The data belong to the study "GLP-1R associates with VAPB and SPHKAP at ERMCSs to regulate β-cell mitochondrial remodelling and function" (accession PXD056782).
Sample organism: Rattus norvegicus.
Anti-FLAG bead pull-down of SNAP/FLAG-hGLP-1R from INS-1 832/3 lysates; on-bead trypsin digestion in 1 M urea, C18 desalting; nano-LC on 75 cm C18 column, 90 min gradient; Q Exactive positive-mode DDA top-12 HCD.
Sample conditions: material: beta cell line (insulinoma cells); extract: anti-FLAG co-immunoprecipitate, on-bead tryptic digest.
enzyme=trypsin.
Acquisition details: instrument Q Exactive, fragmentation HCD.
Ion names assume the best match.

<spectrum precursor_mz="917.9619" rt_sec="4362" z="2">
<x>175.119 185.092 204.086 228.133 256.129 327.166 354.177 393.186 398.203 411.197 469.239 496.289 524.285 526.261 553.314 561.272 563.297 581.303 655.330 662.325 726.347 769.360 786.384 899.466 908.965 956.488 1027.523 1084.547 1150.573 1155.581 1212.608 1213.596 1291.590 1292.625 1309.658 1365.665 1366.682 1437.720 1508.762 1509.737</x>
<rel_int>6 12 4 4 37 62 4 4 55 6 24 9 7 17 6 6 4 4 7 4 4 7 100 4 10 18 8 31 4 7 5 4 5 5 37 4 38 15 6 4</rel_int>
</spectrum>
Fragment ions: 175.119 = y1 | 185.092 = b2 | 228.133 = a3 | 256.129 = b3 | 327.166 = b4 | 354.177 = int(PGAGA) | 398.203 = b5 | 411.197 = int(PGAGAG) | 469.239 = b6 | 526.261 = b7 | 561.272 = y7 | 655.330 = y17++ | 662.325 = b9-H2O | 769.360 = y10-NH3 | 786.384 = y10 | 899.466 = y11 | 956.488 = y12 | 1027.523 = y13 | 1084.547 = y14 | 1155.581 = y15 | 1212.608 = y16 | 1292.625 = y17-NH3 | 1309.658 = y17 | 1366.682 = y18 | 1437.720 = y19 | 1508.762 = y20
Ranking:
- (+42.01)-AAAAAAGPGAGAGIPGASGGGGAR (99%)
Mods: acetylation on the N-terminus
Elemental formula: C75H123N27O27
Calculated monoisotopic mass: 1833.9082 Da
Matched intensity: 88%
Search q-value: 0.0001
Precursor neutral mass: 1833.909 Da
Order not fixed by the main ion series: A1-A2, P15-A17, S18-A23